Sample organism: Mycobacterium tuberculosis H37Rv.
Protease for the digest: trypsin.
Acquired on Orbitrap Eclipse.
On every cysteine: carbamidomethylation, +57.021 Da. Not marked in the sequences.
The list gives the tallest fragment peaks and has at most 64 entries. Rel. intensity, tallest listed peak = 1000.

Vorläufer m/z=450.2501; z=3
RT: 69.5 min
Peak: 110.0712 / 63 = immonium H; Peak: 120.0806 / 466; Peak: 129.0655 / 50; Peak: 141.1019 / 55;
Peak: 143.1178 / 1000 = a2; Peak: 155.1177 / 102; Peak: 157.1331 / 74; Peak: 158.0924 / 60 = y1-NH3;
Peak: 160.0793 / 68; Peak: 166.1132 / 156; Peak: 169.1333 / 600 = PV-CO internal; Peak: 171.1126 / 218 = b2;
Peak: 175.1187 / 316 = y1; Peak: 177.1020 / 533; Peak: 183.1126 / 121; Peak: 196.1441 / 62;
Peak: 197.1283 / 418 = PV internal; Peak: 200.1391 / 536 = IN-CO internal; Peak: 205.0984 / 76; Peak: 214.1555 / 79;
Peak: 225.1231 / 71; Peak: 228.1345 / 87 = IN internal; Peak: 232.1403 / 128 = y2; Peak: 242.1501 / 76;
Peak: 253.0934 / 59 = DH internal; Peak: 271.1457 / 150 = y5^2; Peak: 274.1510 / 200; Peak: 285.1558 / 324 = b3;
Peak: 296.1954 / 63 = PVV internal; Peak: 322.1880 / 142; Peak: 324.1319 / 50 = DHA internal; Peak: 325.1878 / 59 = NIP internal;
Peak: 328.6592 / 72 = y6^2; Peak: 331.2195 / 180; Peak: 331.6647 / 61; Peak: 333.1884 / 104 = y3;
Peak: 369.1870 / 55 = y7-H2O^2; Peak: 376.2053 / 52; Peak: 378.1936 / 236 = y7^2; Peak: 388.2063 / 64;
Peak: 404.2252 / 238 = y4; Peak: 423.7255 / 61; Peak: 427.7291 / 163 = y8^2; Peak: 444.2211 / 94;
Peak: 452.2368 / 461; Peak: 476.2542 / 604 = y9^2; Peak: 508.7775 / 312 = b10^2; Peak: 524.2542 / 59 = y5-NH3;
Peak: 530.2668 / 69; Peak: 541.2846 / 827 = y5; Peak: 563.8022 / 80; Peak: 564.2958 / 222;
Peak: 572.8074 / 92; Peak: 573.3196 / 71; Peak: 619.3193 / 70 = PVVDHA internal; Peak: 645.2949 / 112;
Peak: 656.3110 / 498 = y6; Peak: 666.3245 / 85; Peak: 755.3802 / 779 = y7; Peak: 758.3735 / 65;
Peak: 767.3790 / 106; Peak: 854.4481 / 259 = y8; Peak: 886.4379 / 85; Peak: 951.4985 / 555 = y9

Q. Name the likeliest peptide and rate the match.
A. GINIPVVDHATGR
Conf.: 99%

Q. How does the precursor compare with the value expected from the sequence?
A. The deviation from the calculated m/z of 450.2492 is +1.9 ppm.

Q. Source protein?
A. Carbamoyl phosphate synthase small chain (carA, P9WPK5), residues 283 to 295.